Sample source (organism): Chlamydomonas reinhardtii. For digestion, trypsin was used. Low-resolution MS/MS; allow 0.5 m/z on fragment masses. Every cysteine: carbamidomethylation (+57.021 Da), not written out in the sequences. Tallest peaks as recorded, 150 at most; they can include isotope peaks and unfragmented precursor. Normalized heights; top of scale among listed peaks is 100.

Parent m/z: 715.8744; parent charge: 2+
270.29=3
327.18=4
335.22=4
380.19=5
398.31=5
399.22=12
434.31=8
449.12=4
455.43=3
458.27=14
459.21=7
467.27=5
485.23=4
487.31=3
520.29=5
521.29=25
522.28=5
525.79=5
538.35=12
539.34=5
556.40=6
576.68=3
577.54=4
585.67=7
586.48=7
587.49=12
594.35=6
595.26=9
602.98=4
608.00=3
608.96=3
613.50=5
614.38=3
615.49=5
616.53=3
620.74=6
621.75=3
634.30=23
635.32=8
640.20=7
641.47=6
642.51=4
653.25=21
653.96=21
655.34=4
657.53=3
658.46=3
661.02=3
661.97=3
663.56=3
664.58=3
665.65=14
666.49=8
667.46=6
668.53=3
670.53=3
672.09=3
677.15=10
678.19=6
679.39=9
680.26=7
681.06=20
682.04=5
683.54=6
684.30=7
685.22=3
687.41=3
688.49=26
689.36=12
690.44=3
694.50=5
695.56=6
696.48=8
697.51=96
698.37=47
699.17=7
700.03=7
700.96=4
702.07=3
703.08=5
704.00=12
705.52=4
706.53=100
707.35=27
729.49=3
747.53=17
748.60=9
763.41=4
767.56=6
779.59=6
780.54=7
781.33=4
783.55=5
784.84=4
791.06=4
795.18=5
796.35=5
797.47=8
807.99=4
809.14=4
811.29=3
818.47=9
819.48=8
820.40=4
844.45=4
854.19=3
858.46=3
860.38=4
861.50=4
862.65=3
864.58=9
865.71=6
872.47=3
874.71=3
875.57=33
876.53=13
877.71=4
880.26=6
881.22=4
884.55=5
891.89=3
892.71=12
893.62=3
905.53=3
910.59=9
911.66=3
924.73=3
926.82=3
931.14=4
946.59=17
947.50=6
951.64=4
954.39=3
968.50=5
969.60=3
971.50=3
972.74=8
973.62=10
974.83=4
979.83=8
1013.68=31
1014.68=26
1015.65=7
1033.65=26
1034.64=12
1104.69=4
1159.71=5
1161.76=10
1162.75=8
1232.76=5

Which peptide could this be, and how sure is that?
TPAGASAGALLSVCR
Confidence: 99%
Competing matches: none in contention

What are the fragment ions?
270.29 -> b3, 327.18 -> b4, 335.22 -> y2, 398.31 -> b5, 434.31 -> y3, 467.27 -> b6-H2O, 485.23 -> b6, 521.29 -> y4, 522.28 -> y4 isotope, 538.35 -> b7-H2O, 539.34 -> b7-H2O isotope, 556.40 -> b7, 595.26 -> b8-H2O, 634.30 -> y5, 635.32 -> y5 isotope, 665.65 -> y14++, 706.53 -> precursor-H2O++, 729.49 -> y6-H2O, 747.53 -> y6, 748.60 -> y6 isotope, 797.47 -> b10, 818.47 -> y7, 875.57 -> y8, 876.53 -> y8 isotope, 910.59 -> b11, 911.66 -> b11 isotope, 946.59 -> y9, 947.50 -> y9 isotope, 1033.65 -> y10, 1034.64 -> y10 isotope, 1104.69 -> y11, 1161.76 -> y12, 1162.75 -> y12 isotope, 1232.76 -> y13